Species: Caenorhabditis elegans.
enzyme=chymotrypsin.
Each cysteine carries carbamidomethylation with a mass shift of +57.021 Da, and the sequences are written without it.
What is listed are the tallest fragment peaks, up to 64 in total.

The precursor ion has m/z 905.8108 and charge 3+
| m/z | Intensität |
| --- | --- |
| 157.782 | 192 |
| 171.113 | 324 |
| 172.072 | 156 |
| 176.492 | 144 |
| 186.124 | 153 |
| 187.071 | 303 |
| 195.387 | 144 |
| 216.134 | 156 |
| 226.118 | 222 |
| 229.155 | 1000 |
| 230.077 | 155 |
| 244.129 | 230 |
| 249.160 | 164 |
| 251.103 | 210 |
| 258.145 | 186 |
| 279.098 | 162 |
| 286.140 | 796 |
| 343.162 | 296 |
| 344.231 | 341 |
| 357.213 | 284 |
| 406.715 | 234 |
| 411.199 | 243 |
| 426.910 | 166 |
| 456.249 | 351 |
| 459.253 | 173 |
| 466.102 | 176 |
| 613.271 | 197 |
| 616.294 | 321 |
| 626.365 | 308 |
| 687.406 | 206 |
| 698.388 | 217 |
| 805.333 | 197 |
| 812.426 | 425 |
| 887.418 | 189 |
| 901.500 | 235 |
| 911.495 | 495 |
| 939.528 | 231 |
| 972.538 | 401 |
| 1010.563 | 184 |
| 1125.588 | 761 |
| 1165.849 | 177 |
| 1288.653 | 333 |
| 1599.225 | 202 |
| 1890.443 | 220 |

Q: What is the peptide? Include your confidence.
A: GEVVKGQNVVDYIDNLAVDDKSKPL
How sure: 99%
Lower-ranked matches: -

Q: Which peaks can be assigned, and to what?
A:
- int AV, 171.113
- int KG, 186.124
- b2, 187.071
- int KS, 216.134
- y2, 229.155
- int DN, 230.077
- int DK, 244.129
- int DY-CO, 251.103
- a3, 258.145
- int DY, 279.098
- b3, 286.140
- int IDN, 343.162
- int KSK, 344.231
- b8^2+, 406.715
- b9^2+, 456.249
- int DKSK, 459.253
- y6, 687.406
- b7, 698.388
- b8, 812.426
- y8, 901.500
- b9, 911.495
- y9, 972.538
- b10, 1010.563
- b11, 1125.588
- b12, 1288.653

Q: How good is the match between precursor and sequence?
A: A theoretical m/z of 905.8115 puts the error at -0.8 ppm.

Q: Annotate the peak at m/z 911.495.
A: The ion at m/z 911.495 is b9, corresponding to the first 9 residues (GEVVKGQNV), charge 1+.

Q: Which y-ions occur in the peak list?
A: y2, y6, y8 and y9.

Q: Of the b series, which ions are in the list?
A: b2, b3, b7, b8, b9, b10, b11 and b12.